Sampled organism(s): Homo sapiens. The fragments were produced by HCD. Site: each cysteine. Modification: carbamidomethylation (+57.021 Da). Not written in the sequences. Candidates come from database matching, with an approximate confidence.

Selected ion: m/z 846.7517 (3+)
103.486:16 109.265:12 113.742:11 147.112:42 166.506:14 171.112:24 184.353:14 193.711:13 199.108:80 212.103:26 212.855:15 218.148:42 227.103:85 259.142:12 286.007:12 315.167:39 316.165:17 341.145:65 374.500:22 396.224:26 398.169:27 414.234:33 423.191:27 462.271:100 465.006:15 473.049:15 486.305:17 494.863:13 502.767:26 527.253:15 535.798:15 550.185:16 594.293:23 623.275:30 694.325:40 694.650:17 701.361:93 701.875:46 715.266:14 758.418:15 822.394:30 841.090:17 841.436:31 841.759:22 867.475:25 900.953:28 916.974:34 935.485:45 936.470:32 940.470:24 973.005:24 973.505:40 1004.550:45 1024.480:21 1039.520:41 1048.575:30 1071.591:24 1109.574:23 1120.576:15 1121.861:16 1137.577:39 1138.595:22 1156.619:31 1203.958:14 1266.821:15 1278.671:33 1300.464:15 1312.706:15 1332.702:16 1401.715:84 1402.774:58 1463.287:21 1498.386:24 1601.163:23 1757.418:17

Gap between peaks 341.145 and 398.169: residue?
Observed 57.024, residue mass 57.021, matched to glycine (G).

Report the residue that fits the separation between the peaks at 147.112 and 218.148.
With a residue mass of 71.037, alanine (A) matches the gap of 71.036.

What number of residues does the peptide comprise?
23 residues long.

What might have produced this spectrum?
PENGPVLDDSLPNSVHEYIPFAK, secure, 99%

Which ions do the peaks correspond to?
147.112 [y1], 218.148 [y2], 462.271 [y4], 867.475 [y7], 502.767 [y8++], 1401.715 [y12], 701.361 [y12++], 973.005 [y17++], 227.103 [b2], 341.145 [b3], 398.169 [b4], 594.293 [b6], 822.394 [b8], 199.108 [a2], 841.090 [parent-NH3+++], 316.165 [internal PFA], 973.505 [y17++ M+1]

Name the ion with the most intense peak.
What appears at m/z 462.271 is y4, namely the last 4 residues (PFAK), charge 1+.

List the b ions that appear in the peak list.
b2, b3, b4, b6 and b8.